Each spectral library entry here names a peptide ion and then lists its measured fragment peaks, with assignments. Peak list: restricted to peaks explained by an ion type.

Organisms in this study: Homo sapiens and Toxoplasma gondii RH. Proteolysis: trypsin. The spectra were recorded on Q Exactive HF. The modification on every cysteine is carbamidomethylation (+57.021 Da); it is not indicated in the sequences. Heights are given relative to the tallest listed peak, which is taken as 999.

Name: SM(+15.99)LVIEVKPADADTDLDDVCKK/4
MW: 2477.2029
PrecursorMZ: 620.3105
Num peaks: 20
129.103 171 y1-H2O
147.113 60 y1
235.075 185 b2
348.159 177 b3
418.212 88 y3-NH3
435.236 170 y3
447.227 58 b4
470.186 71 PADAD internal
534.305 200 y4
542.299 74 b5-H2O
547.267 149 y9 2+
604.306 731 parent-CH4SO 4+
649.334 363 y5
733.332 227 y13 2+
764.364 921 y6
781.856 965 y14 2+
877.442 458 y7
992.474 515 y8
1093.526 613 y9
1562.703 999 y14
Conf.: very high, 99%

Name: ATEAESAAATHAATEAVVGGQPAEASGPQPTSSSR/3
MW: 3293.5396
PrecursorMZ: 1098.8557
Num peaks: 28
175.120 11 y1
298.141 15 PAE internal
369.179 11 PAEA internal
537.270 12 y5
634.318 142 y6
642.295 20 b14 2+
677.330 25 y14-H2O 2+
686.328 102 y14 2+
697.816 84 b15-H2O 2+
706.823 48 b15 2+
733.334 48 b16-H2O 2+
741.352 30 y15-H2O 2+
742.343 53 b16 2+
791.875 23 b17 2+
859.432 130 y8
916.452 227 y9
1003.481 259 y10
1074.521 254 y11
1111.505 101 b12
1182.548 150 b13
1203.560 120 y12
1274.602 107 y13
1371.657 999 y14
1412.645 78 b15
1483.681 191 b16
1556.753 109 y16
1582.741 251 b17
1613.773 266 y17
Conf.: very high, 99%

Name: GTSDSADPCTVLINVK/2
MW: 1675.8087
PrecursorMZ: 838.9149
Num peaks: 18
343.125 36 b4-H2O
360.225 74 y3
361.137 20 b4
458.211 58 PCTV internal
473.307 81 y4
501.195 29 b6-H2O
522.300 52 y9 2+
571.293 118 PCTVL internal
586.395 123 y5
616.223 32 b7-H2O
684.372 107 PCTVLI internal
685.465 38 y6
786.515 71 y7
946.540 70 y8
1043.593 999 y9
1158.620 248 y10
1229.666 62 y11
1316.680 144 y12
Conf.: very high, 99%

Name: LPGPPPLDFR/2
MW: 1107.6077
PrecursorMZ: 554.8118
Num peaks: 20
120.081 172 imm. F
175.120 118 y1
195.114 16 PP internal
201.124 40 LD-CO internal
211.144 40 b2
229.119 28 LD internal
252.135 21 PGP internal
268.168 18 b3
322.188 251 y2
326.171 18 PLD internal
372.707 151 y6 2+
412.230 50 y7-H2O 2+
421.233 195 y7 2+
423.224 48 PPLD internal
498.273 33 y9 2+
520.279 106 PPPLD internal
647.354 369 y5
744.406 823 y6
841.457 174 y7
898.480 999 y8
Conf.: very high, 99%